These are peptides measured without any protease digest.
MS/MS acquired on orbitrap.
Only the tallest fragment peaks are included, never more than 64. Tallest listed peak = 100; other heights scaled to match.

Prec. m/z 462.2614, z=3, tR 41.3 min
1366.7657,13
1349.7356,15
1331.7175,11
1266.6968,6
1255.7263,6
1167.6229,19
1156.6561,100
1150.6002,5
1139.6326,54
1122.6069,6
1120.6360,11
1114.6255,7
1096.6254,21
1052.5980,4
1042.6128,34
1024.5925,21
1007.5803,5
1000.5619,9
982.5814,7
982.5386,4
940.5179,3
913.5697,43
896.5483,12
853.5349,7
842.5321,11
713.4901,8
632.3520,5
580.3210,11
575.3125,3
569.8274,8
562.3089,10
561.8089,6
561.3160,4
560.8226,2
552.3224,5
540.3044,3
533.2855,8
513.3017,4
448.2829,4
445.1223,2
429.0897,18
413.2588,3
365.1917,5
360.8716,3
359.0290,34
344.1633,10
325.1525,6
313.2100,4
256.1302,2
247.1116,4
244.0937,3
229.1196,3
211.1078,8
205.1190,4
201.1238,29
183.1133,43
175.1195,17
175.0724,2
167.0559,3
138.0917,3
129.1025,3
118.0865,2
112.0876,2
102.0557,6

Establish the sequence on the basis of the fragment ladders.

The neutral mass is 1383.762 Da for the 3+ precursor at m/z 462.2614.

Beginning at water plus a proton (19.018), read the y ions from the C-terminus:
y1 175.1195: +156.1017 = R
y 713.4901: +538.3706 = a stretch of undetermined residues
y 842.5321: +129.0420 = E
y 913.5697: +71.0376 = A
y 1042.6128: +129.0431 = E
y 1156.6561: +114.0433 = N
y 1255.7263: +99.0702 = V
From the last y ion to the whole peptide (MH+): 129.04 = E

Reading, N- to C-terminus: EVNEAE<gap 538.3706>R (unresolved stretches are given as masses).

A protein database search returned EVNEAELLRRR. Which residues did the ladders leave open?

LLRR weighs 538.370, for the gap of 538.3706.
Total: 1383.758 Da calculated, 1383.762 Da from the precursor.

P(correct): 99%
Fragment annotation:
m/z 175.1195: y1
m/z 713.4901: y5
m/z 842.5321: y6
m/z 913.5697: y7
m/z 1042.6128: y8
m/z 1156.6561: y9
m/z 1255.7263: y10
m/z 229.1196: b2
m/z 313.2100: y2-18
m/z 413.2588: y6-17^2+
m/z 896.5483: y7-17
m/z 448.2829: y7-18^2+
m/z 513.3017: y8-17^2+
m/z 1139.6326: y9-17
m/z 569.8274: y9-18^2+
m/z 211.1078: b2-18
m/z 325.1525: b3-18
m/z 102.0557: a1
m/z 201.1238: a2
m/z 244.0937: internal-NE
m/z 112.0876: immonium R-17